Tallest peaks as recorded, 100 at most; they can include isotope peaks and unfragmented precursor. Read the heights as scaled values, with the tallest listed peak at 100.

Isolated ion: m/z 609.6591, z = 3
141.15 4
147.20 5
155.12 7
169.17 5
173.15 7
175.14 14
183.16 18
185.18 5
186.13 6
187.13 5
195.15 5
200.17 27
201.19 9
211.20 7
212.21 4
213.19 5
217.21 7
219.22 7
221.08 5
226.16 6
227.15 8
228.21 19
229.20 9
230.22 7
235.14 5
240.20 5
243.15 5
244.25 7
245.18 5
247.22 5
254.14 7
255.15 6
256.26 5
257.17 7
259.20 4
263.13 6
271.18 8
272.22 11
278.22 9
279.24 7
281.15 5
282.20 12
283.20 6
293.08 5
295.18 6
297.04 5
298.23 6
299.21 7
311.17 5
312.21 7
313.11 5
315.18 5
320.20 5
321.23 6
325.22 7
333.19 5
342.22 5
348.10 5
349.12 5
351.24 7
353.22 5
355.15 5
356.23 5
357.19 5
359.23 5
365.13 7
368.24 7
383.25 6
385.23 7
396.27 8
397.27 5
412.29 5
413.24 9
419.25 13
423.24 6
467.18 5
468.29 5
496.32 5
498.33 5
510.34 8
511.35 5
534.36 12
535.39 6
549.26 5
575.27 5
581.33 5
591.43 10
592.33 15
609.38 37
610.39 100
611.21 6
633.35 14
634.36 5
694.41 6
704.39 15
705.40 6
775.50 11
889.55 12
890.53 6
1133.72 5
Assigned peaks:
175.14: y(1)+ +R
419.25: y(3)+ +ML
534.36: y(4)+ +D
633.35: y(5)+ +V
704.39: y(6)+ +A
775.50: y(7)+ +A
889.55: y(8)+ +N
1133.72: y(10)+ +ML
228.21: b(2)+ +NI
299.21: b(3)+ +A
510.34: b(5)+ +NP
694.41: b(7)+ +IA
211.20: b(2)-NH3+
282.20: b(3)-NH3+
396.27: b(4)-NH3+
200.17: a(2)+
385.23: a(4)+
413.24: b(4)+ or b(8)++
535.39: y(4)+ 13C
634.36: y(5)+ 13C
705.40: y(6)+ 13C
890.53: y(8)+ 13C
Putative peptide: NIANPIAMLNAAVDMLR
How sure: 99%
Mods: none
Elemental formula: C78H135N23O23S2
Calculated mass: 1825.9543 Da
Precursor error: +0.7 ppm
Explained intensity: 28%
Bond coverage: 11 of 16
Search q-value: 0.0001
Protein match: Isocitrate dehydrogenase [NAD] subunit gamma, mitochondrial (410396, A0A7M7R6P0)
Protein's organism: Apis mellifera
Stretches of unproven order: N1-I2, N4-P5, I6-A7, M8-L9, M15-L16

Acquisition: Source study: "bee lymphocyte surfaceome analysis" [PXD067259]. Organism: Apis mellifera. Recorded for this sample: material: hemocytes; extract: cell-surface tryptic shaving peptides. Protease for the digest: trypsin. Recorded with HCD fragmentation (instrument: Orbitrap Exploris 240). The fragment scans are low resolution (about ±0.5 m/z).